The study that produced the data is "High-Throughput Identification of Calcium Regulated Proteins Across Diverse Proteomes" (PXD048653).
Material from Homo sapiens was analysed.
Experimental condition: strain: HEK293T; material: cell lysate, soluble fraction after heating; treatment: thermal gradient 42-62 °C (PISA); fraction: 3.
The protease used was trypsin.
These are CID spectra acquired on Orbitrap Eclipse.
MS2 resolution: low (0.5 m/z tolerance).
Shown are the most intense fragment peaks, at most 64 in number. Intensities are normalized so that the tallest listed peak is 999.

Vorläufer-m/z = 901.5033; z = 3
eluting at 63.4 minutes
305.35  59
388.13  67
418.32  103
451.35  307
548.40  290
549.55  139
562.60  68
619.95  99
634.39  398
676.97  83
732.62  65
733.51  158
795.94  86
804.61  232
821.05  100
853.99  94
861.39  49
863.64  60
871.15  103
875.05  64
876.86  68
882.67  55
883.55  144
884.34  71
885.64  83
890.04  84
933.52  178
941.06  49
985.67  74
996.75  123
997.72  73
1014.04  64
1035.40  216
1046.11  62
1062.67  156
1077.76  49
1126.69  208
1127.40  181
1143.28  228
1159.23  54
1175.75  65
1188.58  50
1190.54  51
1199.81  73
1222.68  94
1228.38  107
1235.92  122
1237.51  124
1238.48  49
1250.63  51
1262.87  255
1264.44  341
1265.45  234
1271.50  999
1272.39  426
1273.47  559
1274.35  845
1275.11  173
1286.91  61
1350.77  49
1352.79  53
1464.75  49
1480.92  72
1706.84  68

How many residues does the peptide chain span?
15 amino acid residues.

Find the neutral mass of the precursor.
By the relation M = (m/z − 1.00728) × 3, M is 2701.488 Da.

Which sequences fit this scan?
(tmtpro)-LTDVAEEC(cam)QNNQLK(tmtpro)K(tmtpro)
Confidence in the match: secure
Alternatives: none in contention

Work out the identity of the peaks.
{"451.35": "y1", "883.55": "y2", "996.75": "y3", "619.95": "y5^2+", "1352.79": "y6", "676.97": "y6^2+", "1480.92": "y7", "821.05": "y8^2+", "885.64": "y9^2+", "985.67": "y11^2+", "1035.40": "y12^2+", "1143.28": "y14^2+", "418.32": "b1", "634.39": "b3", "733.51": "b4", "804.61": "b5", "933.52": "b6", "1062.67": "b7", "1222.68": "b8", "1350.77": "b9", "1464.75": "b10", "1706.84": "b12", "853.99": "b12^2+", "1126.69": "b14^2+", "941.06": "y10-H2O^2+", "997.72": "y3 isotope"}

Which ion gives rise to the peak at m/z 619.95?
Peak at m/z 619.95, assigned y5^2+: the last 5 residues (NQLKK), charge 2+.

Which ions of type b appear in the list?
b1, b3, b4, b5, b6, b7, b8, b9, b10, b12 and b14.

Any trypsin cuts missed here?
1, namely after K14.